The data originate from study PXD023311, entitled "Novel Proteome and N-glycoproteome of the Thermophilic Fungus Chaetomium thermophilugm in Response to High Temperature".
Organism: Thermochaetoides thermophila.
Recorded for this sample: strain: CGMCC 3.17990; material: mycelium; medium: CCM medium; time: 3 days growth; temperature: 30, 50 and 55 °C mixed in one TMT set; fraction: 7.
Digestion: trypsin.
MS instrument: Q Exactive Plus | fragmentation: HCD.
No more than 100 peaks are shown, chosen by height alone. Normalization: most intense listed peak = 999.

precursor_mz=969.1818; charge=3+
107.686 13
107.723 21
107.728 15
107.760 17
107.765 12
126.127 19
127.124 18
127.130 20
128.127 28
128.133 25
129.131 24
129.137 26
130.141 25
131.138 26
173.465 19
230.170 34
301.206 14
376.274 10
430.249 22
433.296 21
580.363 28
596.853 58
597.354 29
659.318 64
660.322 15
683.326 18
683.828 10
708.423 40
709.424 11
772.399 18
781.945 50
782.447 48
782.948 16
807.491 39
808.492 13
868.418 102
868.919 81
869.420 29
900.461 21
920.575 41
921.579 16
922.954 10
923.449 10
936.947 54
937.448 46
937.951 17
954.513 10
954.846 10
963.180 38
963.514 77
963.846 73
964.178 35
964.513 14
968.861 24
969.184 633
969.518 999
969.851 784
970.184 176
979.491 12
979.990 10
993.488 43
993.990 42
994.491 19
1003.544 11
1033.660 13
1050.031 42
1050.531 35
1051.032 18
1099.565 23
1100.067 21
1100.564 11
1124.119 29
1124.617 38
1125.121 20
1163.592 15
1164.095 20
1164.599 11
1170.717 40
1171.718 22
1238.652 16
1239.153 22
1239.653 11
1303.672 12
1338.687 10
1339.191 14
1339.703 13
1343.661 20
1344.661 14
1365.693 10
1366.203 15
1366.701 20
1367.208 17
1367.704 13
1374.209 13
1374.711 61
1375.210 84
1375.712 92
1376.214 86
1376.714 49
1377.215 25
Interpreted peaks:
- y1, 376.274
- y2, 433.296
- y3, 580.363
- y4, 708.423
- y5, 807.491
- y6, 920.575
- y7, 1033.660
- y8, 1170.717
- y12²⁺, 781.945
- y16²⁺, 1003.544
- y18²⁺, 1124.119
- y21²⁺, 1238.652
- b1, 301.206
- b2, 430.249
- b5, 659.318
- b6, 772.399
- b7, 900.461
- b11, 1343.661
- b16²⁺, 936.947
- b17²⁺, 993.488
- b18²⁺, 1050.031
- b19²⁺, 1099.565
- b20²⁺, 1163.592
- parent-H2O³⁺, 963.180
- parent-NH3³⁺, 963.514
- parent³⁺, 969.184
- cleaved tag, 230.170
- reporter, 126.127
- reporter, 127.124
- reporter, 127.130
- reporter, 128.127
- reporter, 128.133
- reporter, 129.131
- reporter, 129.137
- reporter, 130.141
- reporter, 131.138
- b5 M+1, 660.322
- y4 M+1, 709.424
- y12²⁺ M+1, 782.447
- y12²⁺ M+2, 782.948
- y5 M+1, 808.492
- y6 M+1, 921.579
- b16²⁺ M+1, 937.448
- b16²⁺ M+2, 937.951
- parent-NH3³⁺ M+1, 963.846
- parent-NH3³⁺ M+2, 964.178
- parent-NH3³⁺ M+3, 964.513
- parent³⁺ M+1, 969.518
- parent³⁺ M+2, 969.851
- parent³⁺ M+3, 970.184
- b17²⁺ M+1, 993.990
- b17²⁺ M+2, 994.491
- b18²⁺ M+1, 1050.531
- b18²⁺ M+2, 1051.032
- b19²⁺ M+1, 1100.067
- b19²⁺ M+2, 1100.564
- y18²⁺ M+1, 1124.617
- y18²⁺ M+2, 1125.121
- b20²⁺ M+1, 1164.095
- b20²⁺ M+2, 1164.599
- y8 M+1, 1171.718
- y21²⁺ M+1, 1239.153
- y21²⁺ M+2, 1239.653
- b11 M+1, 1344.661
Call: [+229.1629]-AEGGDIQTQVDAALDHLLVQFGK[+229.1629] with a sodium ion in place of a proton (+21.982 Da) (unlocalised) [fairly high, 90%]
Protein: Transaldolase (CTHT_0013420, G0S1F6)
Taxon: Chaetomium thermophilum
Measured neutral mass: 2904.524 Da